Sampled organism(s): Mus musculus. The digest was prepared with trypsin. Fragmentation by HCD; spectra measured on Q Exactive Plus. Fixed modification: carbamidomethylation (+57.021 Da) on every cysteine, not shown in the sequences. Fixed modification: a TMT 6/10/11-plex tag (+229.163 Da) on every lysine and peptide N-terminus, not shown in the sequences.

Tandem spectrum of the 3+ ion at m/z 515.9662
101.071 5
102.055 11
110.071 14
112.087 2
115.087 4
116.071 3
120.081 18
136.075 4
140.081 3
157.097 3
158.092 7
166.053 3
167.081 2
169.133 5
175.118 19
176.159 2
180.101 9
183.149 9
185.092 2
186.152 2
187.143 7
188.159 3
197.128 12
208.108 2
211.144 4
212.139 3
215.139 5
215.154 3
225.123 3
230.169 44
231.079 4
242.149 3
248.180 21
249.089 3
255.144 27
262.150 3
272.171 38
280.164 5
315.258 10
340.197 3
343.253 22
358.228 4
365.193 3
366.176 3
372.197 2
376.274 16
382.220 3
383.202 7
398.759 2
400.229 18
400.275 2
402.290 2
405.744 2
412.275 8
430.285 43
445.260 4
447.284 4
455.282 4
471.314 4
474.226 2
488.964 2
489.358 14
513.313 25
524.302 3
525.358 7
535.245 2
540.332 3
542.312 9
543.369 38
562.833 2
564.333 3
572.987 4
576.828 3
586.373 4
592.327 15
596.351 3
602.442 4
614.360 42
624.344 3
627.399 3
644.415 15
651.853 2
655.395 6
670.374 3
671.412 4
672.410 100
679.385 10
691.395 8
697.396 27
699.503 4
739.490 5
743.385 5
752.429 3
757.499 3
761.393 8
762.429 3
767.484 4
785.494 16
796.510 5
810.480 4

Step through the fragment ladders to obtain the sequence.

The precursor at m/z 515.9662 with charge 3+ has a neutral mass of 1544.877 Da.

Stepping through the y ions from the C-terminus, beginning from water plus a proton (19.018):
y1 175.118: +156.100 = R
y2 272.171: +97.053 = P
y3 400.229: +128.058 = Q
y4 513.313: +113.084 = L/I
y5 614.360: +101.047 = T
y6 761.393: +147.033 = M(+15.99)
Delta (MH+ - last y): 784.49 = a gap of unknown composition

The b ladder begins at 1.007 (a proton) and is read from the N-terminus:
b1 343.253: +342.246 = L/I with the terminal +229.16
b2 430.285: +87.032 = S
b3 543.369: +113.084 = L/I
b4 672.410: +129.041 = E
b5 785.494: +113.084 = L/I

The peptide ISLEIM[Oxidation]TLQPR is the match, with a theoretical mass of 1544.880 Da. Note that the steps do not separate L from I.

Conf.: secure
Interpreted peaks: 101.07 imm Q, 102.06 imm E, 112.09 imm R-NH3, 158.09 y1-NH3, 175.12 y1, 187.14 int TL-CO, 197.13 int TL-H2O, 215.14 int TL, 230.17 whole tag, 231.08 int M[Oxidation]T-H2O, 242.15 int LQ, 249.09 int M[Oxidation]T, 255.14 y2-NH3, 272.17 y2, 315.26 a1, 343.25 b1, 372.20 y6-H2O++, 382.22 y3-H2O, 383.20 y3-NH3, 400.23 y3, 402.29 a2, 412.28 b2-H2O, 430.29 b2, 513.31 y4, 525.36 b3-H2O, 543.37 b3, 596.35 y5-H2O, 614.36 y5, 644.42 a4, 672.41 b4, 697.40 y6-CH4SO, 743.39 y6-H2O, 757.50 a5, 761.39 y6, 767.48 b5-H2O, 785.49 b5, 810.48 y7-CH4SO